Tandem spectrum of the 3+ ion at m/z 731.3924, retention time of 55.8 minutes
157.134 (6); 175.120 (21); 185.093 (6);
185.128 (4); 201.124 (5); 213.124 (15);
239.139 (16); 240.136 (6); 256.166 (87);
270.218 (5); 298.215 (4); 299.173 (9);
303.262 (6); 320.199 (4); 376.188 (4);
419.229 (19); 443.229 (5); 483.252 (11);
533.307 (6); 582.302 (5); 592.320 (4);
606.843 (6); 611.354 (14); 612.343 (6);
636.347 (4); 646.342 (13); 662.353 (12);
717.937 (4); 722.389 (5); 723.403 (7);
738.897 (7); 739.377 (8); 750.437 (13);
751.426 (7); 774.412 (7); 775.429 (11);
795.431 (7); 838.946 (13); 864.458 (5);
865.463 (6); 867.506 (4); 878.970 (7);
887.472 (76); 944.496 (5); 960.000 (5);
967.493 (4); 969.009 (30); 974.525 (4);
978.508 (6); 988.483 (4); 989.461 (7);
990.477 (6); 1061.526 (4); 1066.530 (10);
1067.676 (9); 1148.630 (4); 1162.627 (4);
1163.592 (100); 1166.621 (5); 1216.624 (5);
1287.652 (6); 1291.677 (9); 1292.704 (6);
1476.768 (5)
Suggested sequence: AK[Propionyl]YPSLGQKPGGSDFLMK[Propionyl]R
Reliability: 0.90
Modifications: propionylation on K2 and propionylation on K18 | Elemental formula: C99H158N26O28S | Monoisotopic mass: 2191.1460 Da | Precursor mass error: +4.3 ppm | Bond coverage: 12 of 18 | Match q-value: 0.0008 | From protein: Alpha-endosulfine (ENSA, O43768) | Protein positions: 39-57
Assignments: 175.120 (y1), 185.093 (int PS), 201.124 (int SL), 239.139 (b2-NH3), 256.166 (b2), 299.173 (int LGQ), 376.188 (int DFL), 419.229 (b3), 582.302 (y10^2+), 592.320 (b11^2+), 611.354 (int PSLGQK), 646.342 (y11^2+), 738.897 (y13^2+), 750.437 (y5), 795.431 (y14^2+), 838.946 (y15^2+), 865.463 (y6), 878.970 (y16-NH3^2+), 887.472 (y16^2+), 960.000 (y17-H2O^2+), 969.009 (y17^2+), 1066.530 (y9), 1163.592 (y10), 1166.621 (b11-NH3), 1291.677 (y11), 1476.768 (y13)

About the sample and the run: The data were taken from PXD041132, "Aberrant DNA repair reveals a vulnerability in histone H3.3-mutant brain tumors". The origin of the sample is Homo sapiens. The study asks how pediatric glioma histone H3.3 mutations (K27M, G34R, G34V) affect histone modifications alongside aberrant DNA repair. U2OS cells expressing SNAP-tagged wild-type or mutant H3.3 were extracted, and histone bands were profiled for post-translational modifications by label-free LC-MS/MS, with solvent blanks included. The protease used was trypsin. Instrument = Q Exactive HF; fragmentation = HCD.